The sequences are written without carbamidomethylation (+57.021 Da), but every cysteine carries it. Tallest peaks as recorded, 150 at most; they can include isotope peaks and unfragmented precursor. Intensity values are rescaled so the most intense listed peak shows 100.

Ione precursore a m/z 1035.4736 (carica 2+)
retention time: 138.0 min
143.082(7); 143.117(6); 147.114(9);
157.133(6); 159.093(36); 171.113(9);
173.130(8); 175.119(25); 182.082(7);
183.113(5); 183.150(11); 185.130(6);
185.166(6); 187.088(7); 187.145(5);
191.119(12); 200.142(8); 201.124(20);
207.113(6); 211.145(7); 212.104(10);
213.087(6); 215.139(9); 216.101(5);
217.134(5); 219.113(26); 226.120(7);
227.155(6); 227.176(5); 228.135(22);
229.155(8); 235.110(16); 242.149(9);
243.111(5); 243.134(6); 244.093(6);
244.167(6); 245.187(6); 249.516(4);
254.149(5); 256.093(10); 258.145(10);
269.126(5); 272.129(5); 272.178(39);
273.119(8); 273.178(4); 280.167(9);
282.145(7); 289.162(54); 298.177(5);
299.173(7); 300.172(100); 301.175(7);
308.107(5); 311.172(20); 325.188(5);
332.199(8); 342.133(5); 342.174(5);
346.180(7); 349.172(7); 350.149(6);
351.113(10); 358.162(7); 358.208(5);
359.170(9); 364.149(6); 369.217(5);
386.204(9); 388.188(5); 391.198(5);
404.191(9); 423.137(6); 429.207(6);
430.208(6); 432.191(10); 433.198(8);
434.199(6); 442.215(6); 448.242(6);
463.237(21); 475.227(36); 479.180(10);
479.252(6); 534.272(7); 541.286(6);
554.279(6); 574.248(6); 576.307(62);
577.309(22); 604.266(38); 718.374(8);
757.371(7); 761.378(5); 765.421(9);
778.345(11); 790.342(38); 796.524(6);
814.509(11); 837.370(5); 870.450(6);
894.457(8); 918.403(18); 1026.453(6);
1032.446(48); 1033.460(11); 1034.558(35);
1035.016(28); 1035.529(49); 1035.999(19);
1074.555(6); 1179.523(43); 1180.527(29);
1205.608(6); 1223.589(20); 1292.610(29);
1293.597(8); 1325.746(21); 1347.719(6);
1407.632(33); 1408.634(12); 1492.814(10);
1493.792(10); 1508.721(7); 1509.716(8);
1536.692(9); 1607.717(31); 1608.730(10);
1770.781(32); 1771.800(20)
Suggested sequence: LWYAEDLFNQWEADNR
Confidence: probable, 90%
Other possibilities: none in contention
Mods: none; Elemental formula: C95H128N24O29; Error: +2.3 ppm; Intensity explained: 44%; Bond coverage: 14 of 15; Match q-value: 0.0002; Protein match: Uncharacterized protein (NEMVEDRAFT_v1g245862, A7SKF1); Protein positions: 152-167; Stretches of unproven order: L1-W2
Annotation: imm. W (159.09), y1+ (175.12), YA-CO internal (207.11), YA internal (235.11), NQ internal (243.11), a2+ (272.18), y2+ (289.16), b2+ (300.17), b2+ M+1 (301.18), WY internal (350.15), EDL internal (358.16), YAE internal (364.15), y3+ (404.19), b3+ (463.24), y4+ (475.23), YAED internal (479.18), b4+ (534.27), y5+ (604.27), b6+ (778.35), y6+ (790.34), y7+ (918.40), y8+ (1032.45), y9+ (1179.52), y9+ M+1 (1180.53), y10+ (1292.61), y11+ (1407.63), y11+ M+1 (1408.63), y12+ (1536.69), y13+ (1607.72), y13+ M+1 (1608.73), y14+ (1770.78)

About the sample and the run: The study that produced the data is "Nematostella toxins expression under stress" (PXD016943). Sample species: Nematostella vectensis. The study asks how abiotic stress affects venom (toxin) production in the sea anemone Nematostella vectensis from populations along a latitudinal cline. For proteomics, female polyps from a Massachusetts and a North Carolina population were exposed to a combined stress (heat, salinity, UV) or kept at control conditions, and their proteomes were compared by label-free quantification, with control and stress samples run in pairs and technical triplicates. The sample: material: whole polyps (3 females pooled); strain: North Carolina population; treatment: control (20 °C, normal conditions). Enzyme used for proteolysis: trypsin. Acquired on Q Exactive with HCD.